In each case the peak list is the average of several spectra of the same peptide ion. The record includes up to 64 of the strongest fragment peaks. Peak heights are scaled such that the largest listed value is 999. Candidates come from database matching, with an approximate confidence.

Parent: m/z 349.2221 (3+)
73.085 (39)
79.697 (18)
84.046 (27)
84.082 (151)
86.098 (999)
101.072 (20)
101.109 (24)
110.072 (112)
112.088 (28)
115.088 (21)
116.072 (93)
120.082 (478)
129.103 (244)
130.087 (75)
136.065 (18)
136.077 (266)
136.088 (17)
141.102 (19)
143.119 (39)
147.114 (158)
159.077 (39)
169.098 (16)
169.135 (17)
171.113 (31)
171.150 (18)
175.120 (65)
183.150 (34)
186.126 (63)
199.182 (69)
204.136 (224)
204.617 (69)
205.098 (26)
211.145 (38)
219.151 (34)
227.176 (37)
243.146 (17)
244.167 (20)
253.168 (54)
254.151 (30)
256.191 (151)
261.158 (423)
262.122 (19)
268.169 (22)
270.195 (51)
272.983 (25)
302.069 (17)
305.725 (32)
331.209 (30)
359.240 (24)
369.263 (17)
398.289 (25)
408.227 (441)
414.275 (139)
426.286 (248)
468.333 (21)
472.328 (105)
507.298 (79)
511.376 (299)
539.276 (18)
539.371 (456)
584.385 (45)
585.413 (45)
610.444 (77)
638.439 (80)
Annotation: y1 at 147.114 | y2 at 204.136 | y3 at 261.158 | y4 at 408.227 | y4(2+) at 204.617 | y5 at 507.298 | y5(2+) at 254.151 | b2 at 270.195 | b3 at 369.263 | b4 at 426.286 | b5 at 539.371 | b6 at 638.439 | y1-H2O at 129.103 | y1-NH3 at 130.087 | y2-H2O at 186.126 | y3-H2O at 243.146 | b2-NH3 at 253.168 | a4 at 398.289 | a5 at 511.376 | a6 at 610.444 | int(GI-CO) at 143.119 | int(GI) at 171.113 | int(FG) at 205.098 | int(FGG) at 262.122 | Imm-K-NH3 at 84.082 | Imm-L/I at 86.098 | Imm-K at 101.109 | Imm-R-NH3 at 112.088 | Imm-F at 120.082
Best candidate: LRVGIVFGGK (confidence 99%)
Calculated monoisotopic mass: 1044.6444 Da
Share of listed intensity explained: 74%
Bond coverage: 8 of 9
Protein match: D-alanine--D-alanine ligase A (ddlA, P0A6J8)
Residues: 4-13
Protein's organism: Escherichia coli
Order taken from the database: L1-R2

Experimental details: The sample comes from Escherichia coli. Acquired with HCD fragmentation.